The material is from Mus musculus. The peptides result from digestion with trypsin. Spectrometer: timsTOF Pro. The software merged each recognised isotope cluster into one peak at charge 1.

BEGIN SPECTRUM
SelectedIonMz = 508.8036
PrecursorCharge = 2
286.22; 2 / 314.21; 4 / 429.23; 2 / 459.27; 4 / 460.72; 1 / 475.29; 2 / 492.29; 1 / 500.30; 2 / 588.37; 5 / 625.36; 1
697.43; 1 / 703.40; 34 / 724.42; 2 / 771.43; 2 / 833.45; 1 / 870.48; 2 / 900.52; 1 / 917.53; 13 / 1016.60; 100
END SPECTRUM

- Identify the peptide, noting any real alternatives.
  1. VK(+86.04)DLTVQK - 0.90

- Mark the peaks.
  a2 286.22, b2 314.21, b3 429.23, y7++ 459.27, y4 475.29, precursor-NH3++ 500.30, y5 588.37, b5-H2O 625.36, y6 703.40, b6-H2O 724.42, b7 870.48, y7-NH3 900.52, y7 917.53, precursor 1016.60

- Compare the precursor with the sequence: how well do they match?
  The theoretical value, m/z 508.8030, yields a relative error of +1.3 ppm.

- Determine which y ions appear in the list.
  y4, y5, y6 and y7.

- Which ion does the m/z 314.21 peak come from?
  The signal at m/z 314.21 corresponds to b2, namely the first 2 residues (VK), charge 1+.

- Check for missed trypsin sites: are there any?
  Missed cleavages: none.